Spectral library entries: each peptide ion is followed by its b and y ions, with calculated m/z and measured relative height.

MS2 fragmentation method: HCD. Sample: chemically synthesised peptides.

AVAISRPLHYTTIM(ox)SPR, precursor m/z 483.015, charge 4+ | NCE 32
(136.589,1) = y2++
(171.113,69) = b2
(175.119,17) = y1
(242.150,12) = b3
(253.623,4) = y4++
(272.172,15) = y2
(310.165,5) = y5++
(355.234,2) = b4
(359.204,37) = y3
(473.285,11) = b9++
(492.745,4) = y8++
(506.239,62) = y4
(525.608,3) = y13+++
(553.296,15) = b15+++
(554.817,7) = b10++
(561.274,11) = y9++
(563.303,14) = y14+++
(586.982,100) = y15+++
(605.341,9) = b11++
(617.816,2) = y10++
(619.323,24) = y5
(620.005,7) = y16+++
(655.864,6) = b12++
(666.342,5) = y11++
(712.406,3) = b13++
(720.371,42) = y6
(744.393,4) = y12++
(787.909,27) = y13++
(808.504,4) = b8
(821.419,52) = y7
(844.451,7) = y14++
(879.970,5) = y15++
(945.563,3) = b9
(984.482,24) = y8
(1121.541,2) = y9

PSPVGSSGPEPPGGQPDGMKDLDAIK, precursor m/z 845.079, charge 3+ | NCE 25
(147.113,10) = y1
(185.092,14) = b2
(260.197,3) = y2
(282.145,2) = b3
(331.234,11) = y3
(381.213,14) = b4
(401.737,1) = y7++
(438.235,6) = b5
(446.261,2) = y4
(495.768,12) = y9++
(525.267,9) = b6
(559.345,7) = y5
(601.808,37) = y11++
(612.299,6) = b7
(669.320,7) = b8
(674.372,3) = y6
(694.348,3) = y13++
(722.859,2) = y14++
(771.385,8) = y15++
(802.467,3) = y7
(819.911,100) = y16++
(895.416,35) = b10
(932.959,20) = y18++
(961.470,18) = y19++
(987.947,2) = b21++
(990.529,6) = y9
(992.468,4) = b11
(1004.986,12) = y20++
(1048.502,11) = y21++
(1077.013,31) = y22++
(1102.002,4) = b23++
(1105.556,2) = y10
(1126.547,4) = y23++
(1137.521,2) = b24++
(1146.543,2) = b13
(1175.073,16) = y24++
(1194.063,3) = b25++
(1202.609,23) = y11
(1218.589,3) = y25++
(1331.623,9) = b15
(1444.710,2) = y14
(1541.763,5) = y15
(1543.702,3) = b17
(1638.816,3) = y16

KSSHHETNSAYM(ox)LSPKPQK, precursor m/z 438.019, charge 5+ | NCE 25
(147.113,10) = y1
(299.190,6) = y5++
(336.821,11) = b9+++
(342.706,7) = y6++
(369.867,21) = y9+++
(372.224,17) = y3
(399.248,15) = y7++
(404.191,10) = b7++
(461.212,53) = b8++
(472.765,46) = y8++
(504.728,88) = b9++
(540.247,34) = b10++
(554.297,100) = y9++
(589.816,11) = y10++
(597.372,26) = y5
(621.779,12) = b11++
(633.332,4) = y11++
(684.404,20) = y6
(797.488,21) = y7
(944.523,4) = y8

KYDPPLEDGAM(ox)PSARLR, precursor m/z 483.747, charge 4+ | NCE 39
(175.119,43) = y1
(258.174,4) = y4++
(288.203,10) = y2
(292.166,6) = b2
(301.153,3) = b5++
(350.217,47) = y6++
(407.193,51) = b3
(423.734,11) = y7++
(459.253,5) = y8++
(487.764,31) = y9++
(504.245,100) = b4
(515.341,2) = y4
(545.277,17) = y10++
(601.298,18) = b5
(609.798,16) = y11++
(666.340,3) = y12++
(699.426,20) = y6
(714.382,17) = b6

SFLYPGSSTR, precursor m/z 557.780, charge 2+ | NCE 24
(175.119,1) = y1
(235.108,26) = b2
(276.167,1) = y2
(302.656,9) = y6++
(348.192,48) = b3
(363.199,1) = y3
(384.188,7) = y7++
(440.730,1) = y8++
(450.231,1) = y4
(507.252,3) = y5
(511.255,9) = b4
(514.264,1) = y9++
(604.305,100) = y6
(608.308,1) = b5
(665.329,1) = b6
(767.368,24) = y7
(880.452,16) = y8

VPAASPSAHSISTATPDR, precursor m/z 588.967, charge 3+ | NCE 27
(175.119,13) = y1
(197.128,26) = b2
(268.166,10) = b3
(339.203,8) = b4
(387.199,10) = y3
(409.711,12) = b9++
(453.227,24) = b10++
(488.246,10) = y4
(509.769,7) = b11++
(542.773,10) = y10++
(553.285,12) = b12++
(559.283,10) = y5
(578.291,3) = y11++
(660.331,13) = y6
(670.334,42) = y13++
(681.357,3) = b8
(689.852,2) = b15++
(713.850,44) = y14++
(747.363,41) = y7
(749.368,53) = y15++
(784.887,100) = y16++
(833.413,43) = y17++
(860.447,9) = y8
(905.448,4) = b10
(947.479,18) = y9
(1084.538,4) = y10

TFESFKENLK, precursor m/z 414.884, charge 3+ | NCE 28
(147.113,19) = y1
(249.123,27) = b2
(260.197,5) = y2
(316.192,2) = y5++
(374.240,6) = y3
(389.727,6) = y6++
(433.243,35) = y7++
(497.764,76) = y8++
(503.282,13) = y4
(571.298,100) = y9++
(631.377,12) = y5
(778.446,8) = y6
(865.478,17) = y7
(994.520,3) = y8

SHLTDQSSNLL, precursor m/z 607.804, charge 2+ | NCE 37
(132.102,37) = y1
(225.098,100) = b2
(245.186,34) = y2
(338.182,75) = b3
(341.661,26) = b6++
(439.230,39) = b4
(554.257,74) = b5
(682.315,78) = b6
(769.348,33) = b7
(970.422,100) = b9

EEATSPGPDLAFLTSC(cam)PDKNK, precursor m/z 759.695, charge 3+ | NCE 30
(147.113,8) = y1
(259.092,19) = b2
(261.156,8) = y2
(330.130,9) = b3
(389.251,7) = y3
(431.177,2) = b4
(518.209,2) = b5
(531.766,2) = y9++
(601.330,13) = y5
(605.300,2) = y10++
(697.361,2) = y12++
(761.361,3) = y6
(803.401,14) = y14++
(831.911,14) = y15++
(848.393,8) = y7
(880.438,100) = y16++
(923.954,23) = y17++
(949.441,14) = y8
(974.478,3) = y18++
(1009.996,7) = y19++
(1062.525,8) = y9
(1209.593,9) = y10
(1280.630,7) = y11
(1393.714,3) = y12
(1662.816,2) = y15

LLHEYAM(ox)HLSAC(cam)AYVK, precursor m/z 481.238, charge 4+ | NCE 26
(147.113,30) = y1
(205.126,8) = y3++
(227.175,3) = b2
(240.644,3) = y4++
(246.181,28) = y2
(320.660,15) = y5++
(337.829,3) = b8+++
(356.178,2) = y6++
(364.234,8) = b3
(375.523,8) = b9+++
(409.245,59) = y3
(437.710,2) = b7++
(480.282,94) = y4
(493.277,12) = b4
(506.239,30) = b8++
(524.766,8) = y9++
(562.781,25) = b9++
(565.925,26) = y14+++
(598.284,16) = y10++
(603.620,100) = y15+++
(606.298,51) = b10++
(633.802,17) = y11++
(640.312,28) = y5
(641.816,62) = b11++
(656.340,4) = b5
(711.349,10) = y6
(715.334,3) = y12++
(721.831,31) = b12++
(757.350,22) = b13++
(779.855,15) = y13++
(798.381,22) = y7
(874.413,3) = b7
(911.466,4) = y8

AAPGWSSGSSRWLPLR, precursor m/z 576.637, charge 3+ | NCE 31
(143.081,5) = b2
(175.119,6) = y1
(385.256,3) = y3
(498.340,1) = y4
(536.307,7) = y9++
(579.823,17) = y10++
(623.339,54) = y11++
(684.419,3) = y5
(716.378,47) = y12++
(744.889,100) = y13++
(793.415,41) = y14++

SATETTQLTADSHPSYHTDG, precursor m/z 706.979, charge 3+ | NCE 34
(159.076,85) = b2
(191.066,12) = y2
(260.124,73) = b3
(292.114,12) = y3
(389.167,9) = b4
(429.173,30) = y4
(592.236,12) = y5
(593.742,12) = y11++
(644.265,22) = y12++
(700.807,15) = y13++
(776.321,100) = y7
(815.361,14) = y15++
(913.380,21) = y8
(1000.412,22) = y9
(1115.439,15) = y10
(1186.476,24) = y11
(1287.524,36) = y12
(1400.608,20) = y13

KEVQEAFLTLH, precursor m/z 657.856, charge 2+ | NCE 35
(156.077,100) = y1
(258.145,6) = b2
(269.161,19) = y2
(307.661,1) = b5++
(343.179,1) = b6++
(357.213,6) = b3
(370.208,13) = y3
(416.714,1) = b7++
(473.256,1) = b8++
(483.293,7) = y4
(485.272,2) = b4
(523.779,1) = b9++
(614.314,2) = b5
(630.361,5) = y5
(685.352,6) = b6
(701.398,5) = y6
(830.441,5) = y7
(832.420,7) = b7
(945.504,5) = b8
(958.499,3) = y8
(1046.552,4) = b9
(1057.568,5) = y9
(1159.636,2) = b10
(1186.610,2) = y10